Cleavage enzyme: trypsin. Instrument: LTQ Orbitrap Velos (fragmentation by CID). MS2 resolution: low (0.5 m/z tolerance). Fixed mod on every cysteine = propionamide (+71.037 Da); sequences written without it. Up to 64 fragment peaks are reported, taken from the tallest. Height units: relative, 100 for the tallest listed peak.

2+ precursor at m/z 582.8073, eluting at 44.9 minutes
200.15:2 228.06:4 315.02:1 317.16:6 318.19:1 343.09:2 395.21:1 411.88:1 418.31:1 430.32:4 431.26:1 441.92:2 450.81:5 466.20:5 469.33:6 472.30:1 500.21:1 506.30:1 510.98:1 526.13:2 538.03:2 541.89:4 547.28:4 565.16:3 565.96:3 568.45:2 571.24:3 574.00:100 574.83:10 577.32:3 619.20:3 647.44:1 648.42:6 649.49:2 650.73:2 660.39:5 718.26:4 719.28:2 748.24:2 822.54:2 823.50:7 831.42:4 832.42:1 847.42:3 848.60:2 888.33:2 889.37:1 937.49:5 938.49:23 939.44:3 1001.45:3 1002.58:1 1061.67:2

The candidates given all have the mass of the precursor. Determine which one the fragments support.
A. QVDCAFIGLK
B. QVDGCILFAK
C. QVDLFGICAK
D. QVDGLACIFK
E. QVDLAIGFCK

QVDCAFIGLK, candidate A. Match counts for b and y ions: 11 for A, 7 for B, 7 for C, 6 for D and 6 for E.

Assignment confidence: 99%
Labelled peaks: 317.16 y3, 430.32 y4, 577.32 y5, 648.42 y6, 937.49 y8, 469.33 y8 2+, 228.06 b2, 343.09 b3, 571.24 b5-NH3, 718.26 b6-NH3, 831.42 b7-NH3, 888.33 b8-NH3, 1001.45 b9-NH3, 200.15 a2, 574.00 parent-H2O 2+, 431.26 y4 M+1, 649.49 y6 M+1, 719.28 b6-NH3 M+1, 832.42 b7-NH3 M+1, 889.37 b8-NH3 M+1, 1002.58 b9-NH3 M+1